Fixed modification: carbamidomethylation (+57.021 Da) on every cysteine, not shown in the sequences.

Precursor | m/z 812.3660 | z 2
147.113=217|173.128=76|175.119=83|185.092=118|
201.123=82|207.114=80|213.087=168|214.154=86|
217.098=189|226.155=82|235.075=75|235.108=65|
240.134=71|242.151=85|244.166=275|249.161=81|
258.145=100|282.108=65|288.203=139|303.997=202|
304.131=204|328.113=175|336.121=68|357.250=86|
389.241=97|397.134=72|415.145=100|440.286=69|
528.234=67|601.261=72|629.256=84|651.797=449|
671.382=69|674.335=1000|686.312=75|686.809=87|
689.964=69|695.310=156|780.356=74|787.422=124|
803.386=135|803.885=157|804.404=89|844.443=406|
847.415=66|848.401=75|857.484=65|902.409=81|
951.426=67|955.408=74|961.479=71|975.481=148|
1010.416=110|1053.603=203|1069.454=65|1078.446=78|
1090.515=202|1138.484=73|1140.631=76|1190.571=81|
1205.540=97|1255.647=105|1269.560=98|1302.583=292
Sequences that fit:
#1 FSSPDDMGLP[+15.9949]GDLEK | almost certain, 99%
Mods: oxidation on P10; Formula: C69H106N16O27S; Precursor error: +2.5 ppm; Matched intensity: 56%; Bond coverage: 10 of 14; Protein match: Transport and Golgi organization protein 1 homolog (MIA3, Q0VC16); Position in protein: 631-645; Residues whose order the peaks leave open: F1-S2, P10-D12, L13-E14
Peaks accounted for: 147.113 -> y1, 389.241 -> y3, 674.335 -> y6, 787.422 -> y7, 844.443 -> y8, 975.481 -> y9, 1090.515 -> y10, 1205.540 -> y11, 1302.583 -> y12, 651.797 -> y12^2, 695.310 -> y13^2, 235.108 -> b2, 258.145 -> y2-18, 686.312 -> y13-18^2, 686.809 -> y13-17^2, 217.098 -> b2-18, 304.131 -> b3-18, 207.114 -> a2, 185.092 -> int SP, 213.087 -> int PD, 328.113 -> int PDD, 415.145 -> int SPDD, 528.234 -> int P[+15.9949]GDLE, 629.256 -> int PDDMGL

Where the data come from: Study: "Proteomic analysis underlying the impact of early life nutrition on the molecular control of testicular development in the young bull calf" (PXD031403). Sample organism: Bos taurus. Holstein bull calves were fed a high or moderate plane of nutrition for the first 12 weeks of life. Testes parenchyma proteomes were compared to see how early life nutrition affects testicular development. The sample: material: testes parenchyma. The proteins had been digested by trypsin. Fragment spectra were generated by HCD and measured on Q Exactive.